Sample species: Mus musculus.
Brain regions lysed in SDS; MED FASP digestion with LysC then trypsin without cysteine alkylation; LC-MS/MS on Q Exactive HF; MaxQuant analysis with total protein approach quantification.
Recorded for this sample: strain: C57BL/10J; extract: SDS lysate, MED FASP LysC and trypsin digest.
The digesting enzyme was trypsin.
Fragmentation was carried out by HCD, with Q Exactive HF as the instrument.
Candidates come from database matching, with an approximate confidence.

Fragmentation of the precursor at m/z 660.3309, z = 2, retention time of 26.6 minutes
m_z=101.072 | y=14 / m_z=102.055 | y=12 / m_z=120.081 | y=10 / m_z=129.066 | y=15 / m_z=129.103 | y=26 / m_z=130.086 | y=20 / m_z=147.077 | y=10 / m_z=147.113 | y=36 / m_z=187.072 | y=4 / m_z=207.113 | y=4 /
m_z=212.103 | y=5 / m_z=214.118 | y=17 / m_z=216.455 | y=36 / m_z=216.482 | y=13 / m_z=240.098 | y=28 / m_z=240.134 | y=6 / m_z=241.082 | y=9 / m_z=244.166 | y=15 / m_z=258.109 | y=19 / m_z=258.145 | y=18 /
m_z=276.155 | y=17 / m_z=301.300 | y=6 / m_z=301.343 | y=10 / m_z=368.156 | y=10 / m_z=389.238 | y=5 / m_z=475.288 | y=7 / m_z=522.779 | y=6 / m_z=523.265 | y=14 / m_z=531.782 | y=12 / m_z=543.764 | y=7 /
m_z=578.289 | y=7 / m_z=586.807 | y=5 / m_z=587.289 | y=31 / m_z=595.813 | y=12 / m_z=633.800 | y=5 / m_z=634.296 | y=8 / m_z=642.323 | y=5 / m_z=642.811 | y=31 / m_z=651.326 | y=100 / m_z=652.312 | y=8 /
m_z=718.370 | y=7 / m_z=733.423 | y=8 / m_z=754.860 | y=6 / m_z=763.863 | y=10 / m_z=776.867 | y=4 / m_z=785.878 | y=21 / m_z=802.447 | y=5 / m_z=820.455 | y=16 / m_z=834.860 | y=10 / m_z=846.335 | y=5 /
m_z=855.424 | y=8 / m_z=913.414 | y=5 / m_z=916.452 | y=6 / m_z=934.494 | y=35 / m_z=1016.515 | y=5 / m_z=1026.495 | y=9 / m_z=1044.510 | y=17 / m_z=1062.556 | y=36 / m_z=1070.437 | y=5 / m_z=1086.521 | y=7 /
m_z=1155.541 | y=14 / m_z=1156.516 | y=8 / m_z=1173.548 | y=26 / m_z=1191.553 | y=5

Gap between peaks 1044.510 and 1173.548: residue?
The gap equals 129.038 and corresponds to glutamate (E), which has a residue mass of 129.043.

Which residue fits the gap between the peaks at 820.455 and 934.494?
Peak-to-peak difference 114.039; matches asparagine (N), residue mass 114.043.

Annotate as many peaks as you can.
147.113 -> y1; 276.155 -> y2; 389.238 -> y3; 733.423 -> y6; 820.455 -> y7; 934.494 -> y8; 1062.556 -> y9; 531.782 -> y9^2+; 595.813 -> y10^2+; 258.109 -> b2; 1044.510 -> b9; 1173.548 -> b10; 129.103 -> y1-18; 130.086 -> y1-17; 258.145 -> y2-18; 802.447 -> y7-18; 522.779 -> y9-18^2+; 523.265 -> y9-17^2+; 586.807 -> y10-18^2+; 240.098 -> b2-18; 241.082 -> b2-17; 368.156 -> b3-18; 913.414 -> b8-18; 1026.495 -> b9-18; 1155.541 -> b10-18; 1156.516 -> b10-17; 102.055 -> a1; 1016.515 -> a9; 651.326 -> prec-18^2+; 101.072 -> Q immonium

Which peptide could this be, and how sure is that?
EQQNSSRTLEK
Posterior probability: 99%

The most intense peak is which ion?
Ion: prec-18^2+. m/z: 651.326. Corresponds to the whole peptide after loss of water.

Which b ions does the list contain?
b2, b9 and b10.

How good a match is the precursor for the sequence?
Expected m/z 660.3311; deviation -0.3 ppm.

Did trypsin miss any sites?
1 altogether: after R7.